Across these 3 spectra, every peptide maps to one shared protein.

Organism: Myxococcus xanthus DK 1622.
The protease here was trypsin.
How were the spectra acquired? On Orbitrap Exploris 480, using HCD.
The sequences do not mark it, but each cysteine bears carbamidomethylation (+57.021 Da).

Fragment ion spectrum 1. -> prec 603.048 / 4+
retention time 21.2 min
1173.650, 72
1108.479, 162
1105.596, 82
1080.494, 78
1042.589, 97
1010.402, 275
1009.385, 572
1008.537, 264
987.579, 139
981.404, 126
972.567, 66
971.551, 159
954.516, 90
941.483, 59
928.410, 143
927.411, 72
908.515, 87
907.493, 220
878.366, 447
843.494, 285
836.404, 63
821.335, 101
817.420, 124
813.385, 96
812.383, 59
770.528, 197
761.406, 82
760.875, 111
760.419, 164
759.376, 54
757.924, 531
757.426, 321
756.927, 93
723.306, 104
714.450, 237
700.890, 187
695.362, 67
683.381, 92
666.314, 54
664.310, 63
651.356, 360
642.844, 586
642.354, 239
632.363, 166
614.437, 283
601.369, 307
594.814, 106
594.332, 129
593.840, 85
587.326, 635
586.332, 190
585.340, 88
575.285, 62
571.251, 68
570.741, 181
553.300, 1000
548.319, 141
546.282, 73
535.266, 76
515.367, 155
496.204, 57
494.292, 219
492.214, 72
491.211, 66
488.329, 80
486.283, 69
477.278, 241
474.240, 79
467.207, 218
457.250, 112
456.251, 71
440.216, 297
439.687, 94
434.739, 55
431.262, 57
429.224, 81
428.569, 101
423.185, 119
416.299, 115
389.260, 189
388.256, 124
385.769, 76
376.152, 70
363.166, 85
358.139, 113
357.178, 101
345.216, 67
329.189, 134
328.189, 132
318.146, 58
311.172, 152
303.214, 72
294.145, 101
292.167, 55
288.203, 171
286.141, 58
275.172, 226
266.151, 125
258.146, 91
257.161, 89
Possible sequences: {"TFDRDADGMVQGEGCGVVVLKR": "99%"}
Peak assignments:
m/z 303.21: y2
m/z 416.30: y3
m/z 515.37: y4
m/z 614.44: y5
m/z 770.53: y7
m/z 385.77: y7++
m/z 987.58: y9
m/z 494.29: y9++
m/z 1173.65: y11
m/z 587.33: y11++
m/z 651.36: y12++
m/z 700.89: y13++
m/z 318.15: b5++
m/z 821.34: b7
m/z 878.37: b8
m/z 439.69: b8++
m/z 1108.48: b10
m/z 642.35: y12-H2O++
m/z 642.84: y12-NH3++
m/z 496.20: b9-H2O++
Another precursor seems to contribute: YAQELGLNVAK, charge 2, m/z 603.33; its peaks: b3 363.17, y4 431.26, b4 492.21, y6 601.37, y7 714.45, y8 843.49, y9 971.55, y10 1042.59

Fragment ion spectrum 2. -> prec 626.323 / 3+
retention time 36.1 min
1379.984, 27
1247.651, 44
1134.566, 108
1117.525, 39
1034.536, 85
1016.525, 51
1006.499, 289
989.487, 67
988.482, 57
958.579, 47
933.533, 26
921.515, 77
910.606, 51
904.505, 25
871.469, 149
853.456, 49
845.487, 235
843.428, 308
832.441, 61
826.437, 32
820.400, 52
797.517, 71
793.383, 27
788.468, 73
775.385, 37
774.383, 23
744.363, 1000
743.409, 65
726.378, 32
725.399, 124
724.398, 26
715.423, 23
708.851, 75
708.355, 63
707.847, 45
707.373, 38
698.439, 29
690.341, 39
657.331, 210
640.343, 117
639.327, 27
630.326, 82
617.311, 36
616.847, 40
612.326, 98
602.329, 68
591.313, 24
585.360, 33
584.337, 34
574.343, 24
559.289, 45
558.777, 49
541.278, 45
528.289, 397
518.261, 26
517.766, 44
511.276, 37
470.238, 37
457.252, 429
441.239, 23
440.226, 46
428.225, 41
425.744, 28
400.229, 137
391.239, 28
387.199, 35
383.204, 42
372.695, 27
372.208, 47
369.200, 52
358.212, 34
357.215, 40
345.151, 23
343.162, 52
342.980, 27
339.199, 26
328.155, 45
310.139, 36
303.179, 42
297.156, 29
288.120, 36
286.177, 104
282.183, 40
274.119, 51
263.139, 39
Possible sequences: {"TLAASWLQYVSEAGPGAR": "99%"}
Peak assignments:
m/z 303.18: y3
m/z 400.23: y4
m/z 457.25: y5
m/z 528.29: y6
m/z 657.33: y7
m/z 744.36: y8
m/z 843.43: y9
m/z 1006.50: y10
m/z 1134.57: y11
m/z 1247.65: y12
m/z 286.18: b3
m/z 357.22: b4
m/z 630.33: b6
m/z 743.41: b7
m/z 871.47: b8
m/z 1034.54: b9
m/z 383.20: y4-NH3
m/z 440.23: y5-NH3
m/z 639.33: y7-H2O
m/z 988.48: y10-H2O
m/z 1117.53: y11-NH3
m/z 558.78: y11-H2O++
m/z 708.36: y13-H2O++
m/z 708.85: y13-NH3++
m/z 339.20: b4-H2O
m/z 725.40: b7-H2O
m/z 853.46: b8-H2O
m/z 1016.53: b9-H2O
m/z 602.33: a6
m/z 263.14: int YV
m/z 274.12: int SW
m/z 288.12: int SEA
m/z 989.49: y10-H2O isotope
Another precursor seems to contribute: AQAQQIPLAIGGAGVLFPK, charge 3, m/z 627.03; its peaks: b6 640.34, y8 788.47, y9 845.49, b9 921.52, y10 958.58

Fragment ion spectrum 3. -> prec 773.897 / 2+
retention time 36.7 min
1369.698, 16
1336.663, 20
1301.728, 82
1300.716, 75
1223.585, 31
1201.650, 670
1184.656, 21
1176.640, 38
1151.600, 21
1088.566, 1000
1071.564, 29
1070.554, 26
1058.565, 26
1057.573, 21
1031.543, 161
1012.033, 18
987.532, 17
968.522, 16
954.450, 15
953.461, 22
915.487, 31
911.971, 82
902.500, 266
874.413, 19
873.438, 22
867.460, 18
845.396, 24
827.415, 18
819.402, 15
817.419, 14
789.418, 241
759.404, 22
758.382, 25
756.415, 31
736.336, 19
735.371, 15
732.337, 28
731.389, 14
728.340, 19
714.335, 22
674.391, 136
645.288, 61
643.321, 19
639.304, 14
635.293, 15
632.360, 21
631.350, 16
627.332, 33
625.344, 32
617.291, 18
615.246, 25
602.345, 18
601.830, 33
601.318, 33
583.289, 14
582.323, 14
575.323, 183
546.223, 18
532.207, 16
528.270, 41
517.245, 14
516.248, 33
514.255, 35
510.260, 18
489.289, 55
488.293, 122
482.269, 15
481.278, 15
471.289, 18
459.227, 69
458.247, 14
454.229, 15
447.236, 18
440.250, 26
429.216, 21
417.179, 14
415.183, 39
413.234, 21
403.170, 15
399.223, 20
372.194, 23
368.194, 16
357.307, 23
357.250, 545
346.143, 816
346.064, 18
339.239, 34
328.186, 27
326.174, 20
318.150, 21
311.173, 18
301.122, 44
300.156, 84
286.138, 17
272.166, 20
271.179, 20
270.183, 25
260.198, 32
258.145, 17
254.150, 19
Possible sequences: {"DMVLGELDVSMPLK": "99%"}
Peak assignments:
m/z 260.20: y2
m/z 357.25: y3
m/z 488.29: y4
m/z 575.32: y5
m/z 674.39: y6
m/z 789.42: y7
m/z 902.50: y8
m/z 1031.54: y9
m/z 1088.57: y10
m/z 1201.65: y11
m/z 1300.72: y12
m/z 346.14: b3
m/z 459.23: b4
m/z 516.25: b5
m/z 645.29: b6
m/z 758.38: b7
m/z 339.24: y3-H2O
m/z 1070.55: y10-H2O
m/z 318.15: a3
m/z 270.18: int VLG
m/z 300.16: int LGE
m/z 328.19: int LDV
m/z 399.22: int VLGE
m/z 415.18: int GELD
m/z 429.22: int SMPL
m/z 1071.56: y10-H2O isotope
m/z 1301.73: y12 isotope

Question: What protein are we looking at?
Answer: Polyketide synthase type I (MXAN_4300, Q1D4E8).

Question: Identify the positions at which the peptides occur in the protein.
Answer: TFDRDADGMVQGEGCGVVVLKR (262-283), TLAASWLQYVSEAGPGAR (490-507), DMVLGELDVSMPLK (1369-1382).

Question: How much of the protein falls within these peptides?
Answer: 54 of 1422 residues; coverage 4%.